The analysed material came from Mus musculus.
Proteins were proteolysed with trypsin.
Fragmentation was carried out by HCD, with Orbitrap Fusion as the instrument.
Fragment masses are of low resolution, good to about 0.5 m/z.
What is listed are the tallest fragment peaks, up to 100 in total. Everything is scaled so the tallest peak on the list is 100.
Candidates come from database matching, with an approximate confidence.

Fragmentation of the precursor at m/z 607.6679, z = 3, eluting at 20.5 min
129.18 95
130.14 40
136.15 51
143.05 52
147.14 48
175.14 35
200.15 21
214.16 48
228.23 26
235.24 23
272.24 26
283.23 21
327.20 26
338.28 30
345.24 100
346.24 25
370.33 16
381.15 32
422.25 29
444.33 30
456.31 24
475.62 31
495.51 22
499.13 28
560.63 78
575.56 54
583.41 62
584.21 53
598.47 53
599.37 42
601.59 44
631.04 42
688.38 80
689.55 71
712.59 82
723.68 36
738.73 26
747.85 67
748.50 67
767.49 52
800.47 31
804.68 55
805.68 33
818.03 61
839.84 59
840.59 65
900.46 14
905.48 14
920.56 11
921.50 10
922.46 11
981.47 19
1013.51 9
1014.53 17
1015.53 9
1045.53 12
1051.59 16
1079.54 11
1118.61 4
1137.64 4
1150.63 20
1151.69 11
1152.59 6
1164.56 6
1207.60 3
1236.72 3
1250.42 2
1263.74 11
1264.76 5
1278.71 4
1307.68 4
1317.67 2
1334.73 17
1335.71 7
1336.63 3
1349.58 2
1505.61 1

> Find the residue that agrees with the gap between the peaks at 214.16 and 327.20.
gap=113.04; residue=leucine or isoleucine (L/I); residue mass=113.08

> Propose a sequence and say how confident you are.
AAALAHREEESLVVPTK (prob. 0.99)

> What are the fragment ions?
{"y3": 345.24, "y1-H2O": 129.18, "y12++": 712.59, "y15+++": 560.63, "y13++": 747.85, "b11++": 583.41, "y15++": 839.84, "y14++": 804.68, "b2": 143.05, "y1": 147.14, "b3": 214.16, "parent-H2O+++": 601.59, "b12-H2O++": 631.04, "b9++ or y12+++": 475.62, "y4": 444.33, "y13+++": 499.13, "b14++ or y13-H2O++": 738.73, "y5++": 272.24, "b4": 327.20, "a5": 370.33, "b12": 1278.71}

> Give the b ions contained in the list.
b2, b3, b4, b11 and b12.

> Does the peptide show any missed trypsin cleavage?
1 missed: after R7.

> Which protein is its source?
Uncharacterized protein C19orf47 homolog (Q8R3Y5), residues 172 to 188; it is shared, with other genes numbering 1.